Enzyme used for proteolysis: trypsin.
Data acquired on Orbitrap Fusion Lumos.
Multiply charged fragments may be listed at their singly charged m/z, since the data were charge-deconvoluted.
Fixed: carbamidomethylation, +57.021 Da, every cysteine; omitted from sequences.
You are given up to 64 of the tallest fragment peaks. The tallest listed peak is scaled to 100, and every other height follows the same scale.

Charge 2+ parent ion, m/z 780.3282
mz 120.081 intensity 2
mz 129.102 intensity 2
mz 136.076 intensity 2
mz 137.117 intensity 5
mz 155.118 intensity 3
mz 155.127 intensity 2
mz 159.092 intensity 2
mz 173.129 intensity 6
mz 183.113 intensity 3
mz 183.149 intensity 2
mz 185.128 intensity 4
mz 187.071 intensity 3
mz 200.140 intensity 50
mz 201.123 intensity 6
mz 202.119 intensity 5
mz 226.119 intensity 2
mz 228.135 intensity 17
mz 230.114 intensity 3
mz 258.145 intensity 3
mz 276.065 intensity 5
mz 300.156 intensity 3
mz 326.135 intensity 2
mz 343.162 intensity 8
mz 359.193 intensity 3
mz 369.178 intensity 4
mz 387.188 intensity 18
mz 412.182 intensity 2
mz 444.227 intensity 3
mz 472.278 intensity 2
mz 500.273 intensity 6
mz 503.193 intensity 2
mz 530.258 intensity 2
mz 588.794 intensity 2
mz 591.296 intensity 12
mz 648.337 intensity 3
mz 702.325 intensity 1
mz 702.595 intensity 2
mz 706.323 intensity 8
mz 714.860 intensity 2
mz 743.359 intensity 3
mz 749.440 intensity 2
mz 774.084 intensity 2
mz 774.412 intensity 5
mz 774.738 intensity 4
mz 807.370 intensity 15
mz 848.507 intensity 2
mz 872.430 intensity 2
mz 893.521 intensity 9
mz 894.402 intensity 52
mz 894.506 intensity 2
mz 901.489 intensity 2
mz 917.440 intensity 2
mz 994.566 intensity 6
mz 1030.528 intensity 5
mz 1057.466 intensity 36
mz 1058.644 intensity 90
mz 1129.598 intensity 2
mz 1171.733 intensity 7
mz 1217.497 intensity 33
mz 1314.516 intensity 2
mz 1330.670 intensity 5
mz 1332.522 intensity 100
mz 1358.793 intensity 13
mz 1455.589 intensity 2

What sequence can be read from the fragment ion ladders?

Precursor neutral mass is 1558.642 Da (m/z 780.3282, charge state 2+).

Start at 19.018 (water plus a proton) and follow the y series from the C-terminus:
y1 185.128: +166.110 = R(+10.01)
y3 444.227: +259.099 = tentatively C(+57.02) + V, or M + Q, order unknown
y4 591.296: +147.069 = F
y5 706.323: +115.027 = D
y6 807.370: +101.047 = T
y7 894.402: +87.032 = S
y8 1057.466: +163.064 = Y
y9 1217.497: +160.031 = C(+57.02)
y10 1332.522: +115.025 = D
The gap from the last y ion to the whole peptide (MH+) is 227.13, which corresponds to tentatively A + R, or L/I + N, or Q + V, order unknown

Reading from the N-terminal end, the b series starts at a proton (1.007):
b2 228.135: +227.128 = tentatively A + R, or L/I + N, or Q + V, order unknown
b3 343.162: +115.027 = D
b4 503.193: +160.031 = C(+57.02)

Sequence with mass gaps: [227.128]DCYSTDF[259.099]R(+10.01).

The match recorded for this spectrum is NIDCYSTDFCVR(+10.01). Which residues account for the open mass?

NI accounts for the 227.128 gap (calc. 227.127).
C(+57.02)V accounts for the 259.099 gap (calc. 259.099).
Peptide mass: 1558.642 Da (calculated).

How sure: 99%
Identified fragments: 1332.522 (y10) | 894.402 (y7) | 200.140 (a2) | 1057.466 (y8) | 1217.497 (y9) | 228.135 (b2) | 807.370 (y6) | 591.296 (y4) | 706.323 (y5) | 343.162 (b3) | 276.065 (DC internal) | 185.128 (y1) | 444.227 (y3) | 136.076 (imm. Y) | 503.193 (b4) | 326.135 (b3-NH3) | 120.081 (imm. F) | 1314.516 (y10-H2O)